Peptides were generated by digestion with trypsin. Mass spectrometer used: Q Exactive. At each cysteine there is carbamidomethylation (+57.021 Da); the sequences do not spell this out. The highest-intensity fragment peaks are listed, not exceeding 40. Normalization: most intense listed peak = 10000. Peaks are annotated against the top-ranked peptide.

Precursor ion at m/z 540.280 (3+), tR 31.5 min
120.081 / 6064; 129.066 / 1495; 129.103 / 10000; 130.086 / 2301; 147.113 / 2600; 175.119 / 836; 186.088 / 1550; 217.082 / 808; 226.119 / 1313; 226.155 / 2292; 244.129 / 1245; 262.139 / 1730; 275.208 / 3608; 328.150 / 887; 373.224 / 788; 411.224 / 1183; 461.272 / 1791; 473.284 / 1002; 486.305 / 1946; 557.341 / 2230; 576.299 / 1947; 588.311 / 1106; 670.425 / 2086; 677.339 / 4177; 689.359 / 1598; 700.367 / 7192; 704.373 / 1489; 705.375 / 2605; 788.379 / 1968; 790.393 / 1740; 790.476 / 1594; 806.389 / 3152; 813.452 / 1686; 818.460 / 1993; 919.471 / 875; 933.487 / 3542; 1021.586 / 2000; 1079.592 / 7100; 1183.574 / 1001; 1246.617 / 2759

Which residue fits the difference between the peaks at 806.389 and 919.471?
The distance between the peaks is 113.082, which fits the residue mass of leucine or isoleucine (L/I), 113.084.

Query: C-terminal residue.
Lysine, i.e. K.

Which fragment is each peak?
  147.113 y1+
  275.208 y2+
  461.272 y4+
  576.299 y5+
  806.389 y7+
  919.471 y8+
  1246.617 y11+
  373.224 b3+
  700.367 b6+
  813.452 b7+
  129.103 y1-H2O+
  130.086 y1-NH3+
  788.379 y7-H2O+
  217.082 internal TD
  226.155 internal PK
  244.129 internal DK
  328.150 internal PTE
  120.081 immonium F

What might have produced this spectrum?
FPKPTEIETDADKK
Certainty: probable, 90%

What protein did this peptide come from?
Type I restriction enzyme endonuclease subunit (hsdR, A0A0B7GXH1, Treponema phagedenis), residues 771 to 784 (shared; other genes: 1).